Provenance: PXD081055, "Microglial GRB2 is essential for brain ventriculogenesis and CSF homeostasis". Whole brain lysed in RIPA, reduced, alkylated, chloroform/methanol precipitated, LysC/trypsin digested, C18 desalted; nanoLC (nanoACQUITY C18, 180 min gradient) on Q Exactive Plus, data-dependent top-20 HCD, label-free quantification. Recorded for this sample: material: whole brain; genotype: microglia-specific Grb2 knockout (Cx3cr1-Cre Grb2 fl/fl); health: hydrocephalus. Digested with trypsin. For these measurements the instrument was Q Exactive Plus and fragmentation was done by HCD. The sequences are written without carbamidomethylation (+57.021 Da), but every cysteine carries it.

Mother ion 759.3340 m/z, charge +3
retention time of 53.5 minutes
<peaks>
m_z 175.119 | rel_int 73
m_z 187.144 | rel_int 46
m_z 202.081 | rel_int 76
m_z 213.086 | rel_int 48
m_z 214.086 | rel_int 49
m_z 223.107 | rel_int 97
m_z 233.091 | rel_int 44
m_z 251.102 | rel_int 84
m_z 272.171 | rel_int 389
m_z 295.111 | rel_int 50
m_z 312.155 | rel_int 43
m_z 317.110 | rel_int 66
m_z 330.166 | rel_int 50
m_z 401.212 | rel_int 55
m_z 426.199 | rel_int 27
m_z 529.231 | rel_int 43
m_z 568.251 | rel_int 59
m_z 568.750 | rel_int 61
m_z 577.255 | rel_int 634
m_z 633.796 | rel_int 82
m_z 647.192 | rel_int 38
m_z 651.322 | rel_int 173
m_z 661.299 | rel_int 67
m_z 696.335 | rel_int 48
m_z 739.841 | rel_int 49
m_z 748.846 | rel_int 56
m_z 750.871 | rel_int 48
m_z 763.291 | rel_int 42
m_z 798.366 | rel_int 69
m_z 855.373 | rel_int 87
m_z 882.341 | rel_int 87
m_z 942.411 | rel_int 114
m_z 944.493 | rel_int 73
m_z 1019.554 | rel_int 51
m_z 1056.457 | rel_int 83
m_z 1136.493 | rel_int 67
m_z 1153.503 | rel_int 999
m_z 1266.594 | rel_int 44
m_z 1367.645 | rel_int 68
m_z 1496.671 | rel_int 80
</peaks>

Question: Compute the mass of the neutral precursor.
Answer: Evaluating 3 × (m/z − 1.00728) gives 2274.980 Da.

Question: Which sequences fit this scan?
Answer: YSNSDNVETIPNSGHMEEPR, very high

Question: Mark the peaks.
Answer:
  175.119 y1
  202.081 int SN
  223.107 a2
  233.091 b2-H2O
  251.102 b2
  272.171 y2
  312.155 int VET-H2O
  317.110 int NSD
  330.166 int VET
  401.212 y3
  568.251 y10-H2O 2+
  568.750 y10-NH3 2+
  577.255 y10 2+
  633.796 y11 2+
  661.299 y5
  739.841 y13-H2O 2+
  748.846 y13 2+
  763.291 b7-NH3
  798.366 y6
  855.373 y7
  942.411 y8
  1056.457 y9
  1136.493 y10-NH3
  1153.503 y10
  1266.594 y11
  1367.645 y12
  1496.671 y13

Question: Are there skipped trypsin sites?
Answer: Missed cleavages: none.

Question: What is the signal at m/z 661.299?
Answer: At m/z 661.299: y5, corresponding to the last 5 residues (MEEPR), charge 1+.